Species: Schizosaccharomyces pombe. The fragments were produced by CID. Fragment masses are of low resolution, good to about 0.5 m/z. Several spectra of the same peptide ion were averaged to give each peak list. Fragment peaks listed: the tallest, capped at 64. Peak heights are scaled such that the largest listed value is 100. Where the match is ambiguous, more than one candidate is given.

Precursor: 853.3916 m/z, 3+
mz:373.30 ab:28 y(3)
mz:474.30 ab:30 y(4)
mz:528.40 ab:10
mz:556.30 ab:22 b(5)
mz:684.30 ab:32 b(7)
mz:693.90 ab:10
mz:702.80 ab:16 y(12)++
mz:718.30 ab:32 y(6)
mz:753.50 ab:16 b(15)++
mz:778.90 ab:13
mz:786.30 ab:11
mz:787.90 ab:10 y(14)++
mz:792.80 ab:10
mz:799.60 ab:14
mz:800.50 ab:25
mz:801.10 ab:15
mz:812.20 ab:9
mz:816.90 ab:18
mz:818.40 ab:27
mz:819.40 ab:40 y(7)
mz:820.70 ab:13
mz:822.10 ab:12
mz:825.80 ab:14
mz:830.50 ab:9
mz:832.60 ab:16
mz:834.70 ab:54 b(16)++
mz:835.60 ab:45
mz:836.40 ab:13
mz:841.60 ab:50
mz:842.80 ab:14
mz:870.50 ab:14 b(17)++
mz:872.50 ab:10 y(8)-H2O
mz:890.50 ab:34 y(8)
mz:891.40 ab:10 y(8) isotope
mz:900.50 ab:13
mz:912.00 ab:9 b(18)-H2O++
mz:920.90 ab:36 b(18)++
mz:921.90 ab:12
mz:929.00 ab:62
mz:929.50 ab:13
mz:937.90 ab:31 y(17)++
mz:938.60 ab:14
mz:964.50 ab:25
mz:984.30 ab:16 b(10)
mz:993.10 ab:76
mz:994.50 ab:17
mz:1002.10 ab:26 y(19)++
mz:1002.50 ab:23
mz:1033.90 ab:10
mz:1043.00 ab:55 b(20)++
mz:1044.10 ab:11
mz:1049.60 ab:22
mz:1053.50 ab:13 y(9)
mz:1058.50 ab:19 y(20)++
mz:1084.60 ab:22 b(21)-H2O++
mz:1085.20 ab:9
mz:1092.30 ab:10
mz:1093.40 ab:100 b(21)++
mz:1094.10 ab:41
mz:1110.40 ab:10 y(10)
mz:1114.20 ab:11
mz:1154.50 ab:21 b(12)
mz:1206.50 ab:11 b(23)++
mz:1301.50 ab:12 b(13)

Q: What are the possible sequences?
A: ALEELGAGDQGIM[+15.9949]FGYATDETPEK
Est. probability: 0.99

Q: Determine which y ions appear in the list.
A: y3, y4, y6, y7, y8, y9, y10, y12, y14, y17, y19 and y20.